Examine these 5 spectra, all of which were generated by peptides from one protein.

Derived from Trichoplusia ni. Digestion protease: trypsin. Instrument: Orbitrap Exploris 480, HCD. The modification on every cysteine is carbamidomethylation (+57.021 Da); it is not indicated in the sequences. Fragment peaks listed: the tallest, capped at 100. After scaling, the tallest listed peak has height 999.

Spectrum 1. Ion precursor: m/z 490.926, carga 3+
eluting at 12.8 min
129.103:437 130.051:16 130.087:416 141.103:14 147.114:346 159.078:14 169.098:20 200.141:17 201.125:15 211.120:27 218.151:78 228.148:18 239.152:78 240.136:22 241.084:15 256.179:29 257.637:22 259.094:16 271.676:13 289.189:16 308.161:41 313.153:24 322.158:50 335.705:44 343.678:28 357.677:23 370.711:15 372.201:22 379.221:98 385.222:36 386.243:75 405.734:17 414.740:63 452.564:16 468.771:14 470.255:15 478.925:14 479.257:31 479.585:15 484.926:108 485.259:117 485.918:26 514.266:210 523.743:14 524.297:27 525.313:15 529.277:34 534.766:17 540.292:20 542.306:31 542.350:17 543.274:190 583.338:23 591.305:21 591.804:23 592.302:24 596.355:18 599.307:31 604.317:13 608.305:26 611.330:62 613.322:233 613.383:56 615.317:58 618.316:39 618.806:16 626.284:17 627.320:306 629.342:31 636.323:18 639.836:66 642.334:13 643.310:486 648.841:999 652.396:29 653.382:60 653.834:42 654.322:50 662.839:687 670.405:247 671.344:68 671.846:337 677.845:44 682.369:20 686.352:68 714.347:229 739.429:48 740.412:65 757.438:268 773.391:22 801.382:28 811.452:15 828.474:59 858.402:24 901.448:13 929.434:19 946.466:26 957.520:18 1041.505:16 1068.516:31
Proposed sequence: VREEEASGARPAAK
P(correct): 0.99
Identified fragments: 129.10 is y1-18, 130.09 is y1-17, 141.10 is internal-PA-28, 147.11 is y1, 159.08 is internal-AS, 169.10 is internal-PA, 200.14 is y2-18, 201.13 is y2-17, 218.15 is y2, 228.15 is internal-AR, 239.15 is b2-17, 240.14 is internal-PAA, 241.08 is internal-EE-18, 256.18 is b2, 257.64 is b4^2+, 259.09 is internal-EE, 271.68 is y5^2+, 289.19 is y3, 313.15 is b5-18^2+, 322.16 is b5^2+, 335.71 is y7^2+, 357.68 is b6^2+, 370.71 is y8-17^2+, 372.20 is internal-SGAR, 379.22 is y8^2+, 385.22 is b3, 386.24 is y4, 405.73 is y9-18^2+, 414.74 is y9^2+, 470.26 is y10-18^2+, 484.93 is parent-18^3+, 485.26 is parent-17^3+, 514.27 is b4, 525.31 is y5-17, 534.77 is b10-17^2+, 542.35 is y5, 543.27 is b10^2+, 591.80 is b11^2+, 592.30 is b11^2+ isotope, 596.36 is y6-17, 599.31 is y12-18^2+, 608.31 is y12^2+, 613.38 is y6, 615.32 is a5, 618.32 is b12-18^2+, 618.81 is b12-17^2+, 626.28 is b5-17, 627.32 is b12^2+, 643.31 is b5, 653.38 is y7-17, 653.83 is b13-18^2+, 654.32 is b13-17^2+, 662.84 is b13^2+, 670.41 is y7, 677.85 is y13-17^2+, 686.35 is y13^2+, 714.35 is b6, 739.43 is y8-18, 740.41 is y8-17, 757.44 is y8, 801.38 is b7, 811.45 is y9-17, 828.47 is y9, 858.40 is b8, 901.45 is a9, 929.43 is b9, 957.52 is y10, 1068.52 is b10-17

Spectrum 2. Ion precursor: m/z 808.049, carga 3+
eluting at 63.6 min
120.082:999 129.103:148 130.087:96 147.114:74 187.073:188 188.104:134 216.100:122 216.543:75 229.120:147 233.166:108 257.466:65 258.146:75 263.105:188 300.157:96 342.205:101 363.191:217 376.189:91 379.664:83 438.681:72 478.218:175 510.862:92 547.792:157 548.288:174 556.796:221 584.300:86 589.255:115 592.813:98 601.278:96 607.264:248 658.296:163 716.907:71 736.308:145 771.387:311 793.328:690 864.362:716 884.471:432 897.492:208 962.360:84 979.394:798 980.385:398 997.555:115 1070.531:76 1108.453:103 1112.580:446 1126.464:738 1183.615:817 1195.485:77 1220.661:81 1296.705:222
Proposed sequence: NTTFHGILLDALFDAGEEDSEK
P(correct): 0.99
Identified fragments: 120.08 is F immonium, 129.10 is y1-18, 130.09 is y1-17, 147.11 is y1, 187.07 is internal-DA, 188.10 is a2, 216.10 is b2, 229.12 is internal-LD, 258.15 is y2-18, 263.11 is internal-FD, 300.16 is internal-LDA, 342.21 is internal-LLD, 363.19 is y3, 376.19 is internal-LFD, 478.22 is y4, 547.79 is b10-18^2+, 548.29 is b10-17^2+, 556.80 is b10^2+, 589.26 is y5-18, 601.28 is b5, 607.26 is y5, 658.30 is b6, 736.31 is y6, 771.39 is b7, 793.33 is y7, 864.36 is y8, 884.47 is b8, 962.36 is y9-17, 979.39 is y9, 997.56 is b9, 1108.45 is y10-18, 1112.58 is b10, 1126.46 is y10, 1183.62 is b11, 1296.71 is b12

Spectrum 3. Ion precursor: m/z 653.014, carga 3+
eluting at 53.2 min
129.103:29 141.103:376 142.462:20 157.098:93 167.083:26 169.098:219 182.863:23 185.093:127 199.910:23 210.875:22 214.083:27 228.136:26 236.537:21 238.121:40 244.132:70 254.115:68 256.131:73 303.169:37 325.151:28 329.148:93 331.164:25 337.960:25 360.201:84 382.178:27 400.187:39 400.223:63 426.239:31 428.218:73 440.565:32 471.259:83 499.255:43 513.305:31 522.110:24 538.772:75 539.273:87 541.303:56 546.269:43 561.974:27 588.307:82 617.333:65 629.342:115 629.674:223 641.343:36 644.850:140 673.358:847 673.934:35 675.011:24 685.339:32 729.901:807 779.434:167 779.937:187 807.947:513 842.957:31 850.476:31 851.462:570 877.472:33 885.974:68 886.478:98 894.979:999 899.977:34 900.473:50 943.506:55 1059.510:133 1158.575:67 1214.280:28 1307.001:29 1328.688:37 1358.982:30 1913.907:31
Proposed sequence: APSSGVLGLVTCLRGEAGGR
P(correct): 0.99
Identified fragments: 129.10 is internal-GV-28, 141.10 is a2, 157.10 is internal-GV, 167.08 is internal-PS-18, 169.10 is b2, 185.09 is internal-PS, 228.14 is a3, 238.12 is b3-18, 244.13 is internal-SGV, 256.13 is b3, 325.15 is b4-18, 329.15 is internal-PSSG, 331.16 is internal-SSGV, 360.20 is y4, 382.18 is b5-18, 400.19 is b5, 428.22 is internal-PSSGV, 471.26 is a6, 499.26 is b6, 538.77 is y10^2+, 539.27 is y10^2+ isotope, 541.30 is internal-PSSGVL, 546.27 is y6, 588.31 is y11^2+, 629.34 is y19^3+, 629.67 is y19^3+ isotope, 644.85 is y12^2+, 673.36 is y13^2+, 685.34 is y7-17, 729.90 is y14^2+, 779.43 is y15^2+, 779.94 is y15^2+ isotope, 807.95 is y16^2+, 842.96 is y17-17^2+, 851.46 is y17^2+, 885.97 is y18-18^2+, 886.48 is y18-18^2+ isotope, 894.98 is y18^2+, 943.51 is y19^2+, 1059.51 is y10-17, 1158.58 is y11-17, 1328.69 is y13-17

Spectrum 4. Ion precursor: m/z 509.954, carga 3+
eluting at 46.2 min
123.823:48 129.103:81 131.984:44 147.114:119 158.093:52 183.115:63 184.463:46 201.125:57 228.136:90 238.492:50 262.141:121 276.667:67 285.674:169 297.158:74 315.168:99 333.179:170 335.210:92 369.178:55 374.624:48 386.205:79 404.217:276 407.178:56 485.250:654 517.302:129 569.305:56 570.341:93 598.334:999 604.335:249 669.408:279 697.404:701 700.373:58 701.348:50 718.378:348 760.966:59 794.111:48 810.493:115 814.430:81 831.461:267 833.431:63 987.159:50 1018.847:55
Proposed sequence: GRGVDLVLNSLAADK
P(correct): 0.99
Identified fragments: 129.10 is y1-18, 147.11 is y1, 183.12 is internal-SL-18, 201.13 is internal-SL, 228.14 is internal-LN, 262.14 is y2, 315.17 is y3-18, 333.18 is y3, 386.21 is y4-18, 404.22 is y4, 485.25 is b5, 517.30 is y5, 570.34 is a6, 598.33 is b6, 604.34 is y6, 669.41 is a7, 697.40 is b7, 700.37 is y7-18, 701.35 is y7-17, 718.38 is y7, 810.49 is b8, 814.43 is y8-17, 831.46 is y8

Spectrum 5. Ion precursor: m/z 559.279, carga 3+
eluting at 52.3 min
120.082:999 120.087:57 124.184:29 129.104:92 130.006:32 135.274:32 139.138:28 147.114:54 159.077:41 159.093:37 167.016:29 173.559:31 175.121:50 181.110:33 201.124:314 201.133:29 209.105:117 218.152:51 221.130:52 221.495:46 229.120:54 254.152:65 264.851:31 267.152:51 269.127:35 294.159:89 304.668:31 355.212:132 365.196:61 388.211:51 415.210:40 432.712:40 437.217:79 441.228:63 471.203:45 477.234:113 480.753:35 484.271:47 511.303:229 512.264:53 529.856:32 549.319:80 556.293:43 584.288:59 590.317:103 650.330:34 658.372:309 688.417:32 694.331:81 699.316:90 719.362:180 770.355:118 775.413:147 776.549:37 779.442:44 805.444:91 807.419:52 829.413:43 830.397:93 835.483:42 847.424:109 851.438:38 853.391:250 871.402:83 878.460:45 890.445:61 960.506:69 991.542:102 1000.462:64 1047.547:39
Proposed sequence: DLAHFDATFFGVHAK
P(correct): 0.99
Identified fragments: 120.08 is F immonium, 129.10 is y1-18, 147.11 is y1, 181.11 is internal-AH-28, 201.12 is a2, 209.11 is internal-AH, 218.15 is y2, 229.12 is b2, 294.16 is internal-GVH, 355.21 is y3, 365.20 is internal-GVHA, 437.22 is b4, 441.23 is internal-FGVH, 471.20 is internal-AHFD, 480.75 is y9-17^2+, 511.30 is y5, 556.29 is a5, 584.29 is b5, 658.37 is y6, 699.32 is b6, 770.36 is b7, 805.44 is y7, 853.39 is b8-18, 871.40 is b8, 960.51 is y9-17, 1000.46 is b9-18

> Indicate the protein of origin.
Fatty acid synthase (LOC113498344, A0A7E5W0P0).